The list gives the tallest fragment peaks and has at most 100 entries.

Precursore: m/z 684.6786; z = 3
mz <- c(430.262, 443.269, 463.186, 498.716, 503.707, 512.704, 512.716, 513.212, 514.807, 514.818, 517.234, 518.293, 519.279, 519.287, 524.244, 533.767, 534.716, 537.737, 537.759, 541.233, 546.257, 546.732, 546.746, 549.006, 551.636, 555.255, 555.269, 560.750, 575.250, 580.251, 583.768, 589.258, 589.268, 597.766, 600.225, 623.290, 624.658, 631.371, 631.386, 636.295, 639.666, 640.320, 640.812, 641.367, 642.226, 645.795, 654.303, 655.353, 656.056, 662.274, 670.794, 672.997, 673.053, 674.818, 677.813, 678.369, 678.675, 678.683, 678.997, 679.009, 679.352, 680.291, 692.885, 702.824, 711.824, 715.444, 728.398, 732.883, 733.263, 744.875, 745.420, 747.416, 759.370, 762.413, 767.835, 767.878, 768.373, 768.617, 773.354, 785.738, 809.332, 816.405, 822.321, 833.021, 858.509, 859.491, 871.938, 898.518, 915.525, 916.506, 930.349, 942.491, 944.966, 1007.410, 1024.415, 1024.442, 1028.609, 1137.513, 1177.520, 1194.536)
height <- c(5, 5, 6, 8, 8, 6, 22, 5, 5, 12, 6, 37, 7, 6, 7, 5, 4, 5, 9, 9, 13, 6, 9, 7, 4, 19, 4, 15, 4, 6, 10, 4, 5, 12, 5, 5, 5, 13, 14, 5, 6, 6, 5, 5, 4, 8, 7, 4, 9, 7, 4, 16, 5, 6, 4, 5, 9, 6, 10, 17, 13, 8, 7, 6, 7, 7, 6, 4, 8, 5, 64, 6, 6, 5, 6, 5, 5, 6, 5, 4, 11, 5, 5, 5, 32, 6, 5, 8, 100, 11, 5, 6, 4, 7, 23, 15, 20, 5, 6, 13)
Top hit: YKDESGENTLGLNLETIR (secure)
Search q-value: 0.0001
Protein: pyruvate synthase (NEF87_002419, A0ABY6HRJ8)
Species: Candidatus Lokiarchaeum
Matched peaks: b9-H2O++ at 503.707, b9++ at 512.716, y9++ at 514.807, y4 at 518.293, b10-NH3++ at 560.750, b11-NH3++ at 589.258, b11++ at 597.766, y5 at 631.371, b12-NH3++ at 645.795, b12++ at 654.303, b6-H2O at 662.274, y12-NH3++ at 678.369, precursor-H2O+++ at 678.675, precursor-NH3+++ at 679.009, b6 at 680.291, b13-NH3++ at 702.824, y6-NH3 at 728.398, y6 at 745.420, b14-NH3++ at 759.370, b14++ at 767.878, b7 at 809.332, y7 at 858.509, y16-H2O++ at 871.938, y8 at 915.525, y17++ at 944.966, b9-NH3 at 1007.410, b9 at 1024.415, y9 at 1028.609, b10 at 1137.513, b11-NH3 at 1177.520, b11 at 1194.536

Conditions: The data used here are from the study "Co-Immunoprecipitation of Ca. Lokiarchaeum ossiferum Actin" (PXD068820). Species of origin: Candidatus Lokiarchaeum ossiferum. Conditions of this sample: material: formaldehyde-crosslinked cell lysate; treatment: anti-Lokiactin antibody pull-down; extract: immunoprecipitation, on-bead digest. Protease used: trypsin. These spectra were measured on timsTOF HT.